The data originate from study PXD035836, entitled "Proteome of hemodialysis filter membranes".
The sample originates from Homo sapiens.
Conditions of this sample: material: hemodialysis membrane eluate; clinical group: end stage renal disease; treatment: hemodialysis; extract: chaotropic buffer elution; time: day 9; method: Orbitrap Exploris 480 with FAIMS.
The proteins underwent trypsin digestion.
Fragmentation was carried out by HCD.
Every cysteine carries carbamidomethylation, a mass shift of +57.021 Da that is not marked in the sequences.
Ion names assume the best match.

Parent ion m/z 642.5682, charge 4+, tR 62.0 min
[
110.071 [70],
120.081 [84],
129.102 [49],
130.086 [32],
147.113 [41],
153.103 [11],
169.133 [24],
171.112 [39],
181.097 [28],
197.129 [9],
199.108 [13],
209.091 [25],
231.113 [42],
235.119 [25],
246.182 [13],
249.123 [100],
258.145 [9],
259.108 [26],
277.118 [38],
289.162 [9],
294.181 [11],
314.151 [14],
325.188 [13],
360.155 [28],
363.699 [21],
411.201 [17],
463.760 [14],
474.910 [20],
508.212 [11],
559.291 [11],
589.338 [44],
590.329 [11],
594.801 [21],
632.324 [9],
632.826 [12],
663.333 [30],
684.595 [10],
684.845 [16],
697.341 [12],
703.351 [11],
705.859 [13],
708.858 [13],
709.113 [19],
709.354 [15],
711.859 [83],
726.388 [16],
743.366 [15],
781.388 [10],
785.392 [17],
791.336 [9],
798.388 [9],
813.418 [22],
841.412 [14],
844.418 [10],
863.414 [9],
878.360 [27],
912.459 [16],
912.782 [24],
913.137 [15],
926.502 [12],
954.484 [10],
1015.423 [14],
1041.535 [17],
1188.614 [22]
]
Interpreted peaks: 120.081 is imm(F); 110.071 is imm(H); 878.360 is y8; 209.091 is b2-H2O; 813.418 is y22+++; 411.201 is int(SHSV); 743.366 is b7; 1015.423 is y9; 199.108 is a2; 508.212 is y9++; 844.418 is y15++; 798.388 is b22+++; 791.336 is y7; 289.162 is y2
Proposed peptide: EPISTQSHSVLILFHSDNSGENR (confidence 85%)
Formula: C109H171N33O39 | Backbone bonds with an ion: 8 of 22 | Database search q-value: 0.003 | Taxon: Homo sapiens | Observed mass: 2566.244 Da